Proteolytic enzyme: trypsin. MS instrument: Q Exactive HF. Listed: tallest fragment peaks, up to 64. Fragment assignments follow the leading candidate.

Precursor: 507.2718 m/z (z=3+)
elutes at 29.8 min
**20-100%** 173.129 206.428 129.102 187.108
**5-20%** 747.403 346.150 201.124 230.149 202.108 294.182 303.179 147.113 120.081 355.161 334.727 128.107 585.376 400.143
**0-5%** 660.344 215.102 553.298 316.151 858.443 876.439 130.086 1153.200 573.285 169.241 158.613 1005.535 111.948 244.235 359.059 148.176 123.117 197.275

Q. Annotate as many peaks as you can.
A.
- 120.08: imm. F
- 129.10: y1-H2O
- 130.09: y1-NH3
- 147.11: y1
- 173.13: a2
- 187.11: int. DV-CO
- 201.12: b2
- 215.10: int. DV
- 230.15: int. TK
- 294.18: y2
- 316.15: b3
- 355.16: int. PEQ
- 553.30: y9++
- 660.34: y11++
- 747.40: y6
- 858.44: y7-H2O
- 876.44: y7

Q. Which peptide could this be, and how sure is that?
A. SIDVTKEPEQVFK (confidence 99%)

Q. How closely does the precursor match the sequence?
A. Compared with the calculated m/z (507.2716), the error amounts to +0.4 ppm.

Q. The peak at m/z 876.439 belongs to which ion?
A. m/z 876.439 represents y7, namely the last 7 residues (EPEQVFK), charge 1+.

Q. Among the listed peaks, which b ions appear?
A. b2 and b3.

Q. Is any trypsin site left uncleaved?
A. 1 altogether: after K6.